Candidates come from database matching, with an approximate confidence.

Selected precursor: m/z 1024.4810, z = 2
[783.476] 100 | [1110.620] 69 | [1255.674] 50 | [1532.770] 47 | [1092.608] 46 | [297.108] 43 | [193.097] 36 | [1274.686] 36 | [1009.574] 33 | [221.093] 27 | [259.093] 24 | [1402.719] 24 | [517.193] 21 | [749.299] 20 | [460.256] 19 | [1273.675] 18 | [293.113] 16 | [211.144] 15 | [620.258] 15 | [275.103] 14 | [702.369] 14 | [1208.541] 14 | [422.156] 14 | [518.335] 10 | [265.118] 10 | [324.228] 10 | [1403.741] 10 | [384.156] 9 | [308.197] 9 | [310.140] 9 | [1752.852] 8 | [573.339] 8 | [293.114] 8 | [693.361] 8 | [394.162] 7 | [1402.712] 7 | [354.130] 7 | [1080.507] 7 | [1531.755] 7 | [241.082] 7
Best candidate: IPLPPPPAPETYEEYGYD
Match probability: 98%
Monoisotopic mass: 2046.9462 Da | Precursor error: +0.6 ppm | Intensity explained: 79% | Backbone bonds with an ion: 11 of 17 | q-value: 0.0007 | Source protein: KH domain-containing, RNA-binding, signal transduction-associated protein 1 (KHDRBS1, Q07666) | Protein positions: 355-372 | Residues whose order the peaks leave open: I1-P2, P6-A8, P9-E10, Y17-D18
Fragment assignments:
193.097  YG-CO internal
211.144  b2
221.093  YG internal
241.082  EE-H2O internal
259.093  EE internal
265.118  TY internal
275.103  YE-H2O internal
293.113  YE internal
297.108  y2
308.197  PLP internal
324.228  b3
354.130  y3
384.156  YGY internal
394.162  ETY internal
422.156  YEE internal
460.256  PPPPA internal
517.193  y4
518.335  b5
620.258  PETYE internal
749.299  PETYEE internal
783.476  b8
1009.574  b10
1092.608  b11-H2O
1110.620  b11
1255.674  b12-H2O
1273.675  b12
1402.719  b13

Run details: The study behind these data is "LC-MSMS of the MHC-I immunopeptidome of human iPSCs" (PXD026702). organism=Homo sapiens. Sample details: strain: Fibro-iPSC; material: cells; treatment: untreated; extract: MHC class I immunoprecipitation (W6/32). No digest: the peptides were measured without adding a protease. The measurements were made on Q Exactive HF.